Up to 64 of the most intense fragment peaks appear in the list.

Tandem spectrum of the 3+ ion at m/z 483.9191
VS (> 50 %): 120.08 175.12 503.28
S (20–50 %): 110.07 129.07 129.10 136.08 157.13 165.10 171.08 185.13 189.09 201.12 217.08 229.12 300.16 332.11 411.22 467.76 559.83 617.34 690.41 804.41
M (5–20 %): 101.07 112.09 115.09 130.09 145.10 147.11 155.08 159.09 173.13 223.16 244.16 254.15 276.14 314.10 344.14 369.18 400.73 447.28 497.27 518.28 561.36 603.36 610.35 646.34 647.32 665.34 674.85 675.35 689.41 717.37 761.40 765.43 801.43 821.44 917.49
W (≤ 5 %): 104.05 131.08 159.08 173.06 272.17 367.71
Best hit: TDDLAISAQGFRR, 0.99
Molecular formula: C61H100N20O21; Monoisotopic mass: 1448.7372 Da; Mass error: -1.2 ppm; Backbone bonds with an ion: 8 of 12; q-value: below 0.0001; Protein: Synaptobrevin (NCU00566, Q7SF83); Protein positions: 64-76; Species: Neurospora crassa; Neutral mass: 1448.735 Da
Fragment matches:
ion	m/z
y1 +R	175.12
y6++	367.71
y7 +S	821.44
y7++	411.22
y8++ +I	467.76
y9++ +A	503.28
y10++ +L	559.83
y11++ +D	617.34
y12++ +D	674.85
b2 +TD	217.08
b3 +D	332.11
y4-NH3	518.28
y5-NH3	646.34
y6-NH3	717.37
y7-NH3	804.41
y8-NH3	917.49
b3-H2O	314.10
a2	189.09
int. SA-CO	131.08
int. LA-CO	157.13
int. SA	159.08
int. IS-CO	173.13
int. LA	185.13
int. IS	201.12
int. DL	229.12
int. DLA	300.16
int. DDL	344.14
imm Q	101.07
imm R-NH3	112.09
imm F	120.08
y12++ iso1	675.35

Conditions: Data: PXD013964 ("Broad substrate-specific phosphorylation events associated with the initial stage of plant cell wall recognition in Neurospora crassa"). Sample organism: Neurospora crassa. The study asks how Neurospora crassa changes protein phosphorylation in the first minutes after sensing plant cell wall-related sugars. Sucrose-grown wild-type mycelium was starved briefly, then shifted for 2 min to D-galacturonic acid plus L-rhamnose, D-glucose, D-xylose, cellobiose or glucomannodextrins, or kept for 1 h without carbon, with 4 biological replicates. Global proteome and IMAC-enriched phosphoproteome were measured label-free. Conditions of this sample: strain: FGSC 2489; genotype: wild type; medium: Vogel's salts, pre-grown on 2% sucrose; treatment: D-galacturonic acid + L-rhamnose; dose: 1 mM each; time: 2 minute. Digestion of the proteins employed trypsin. The instrument used was Q Exactive.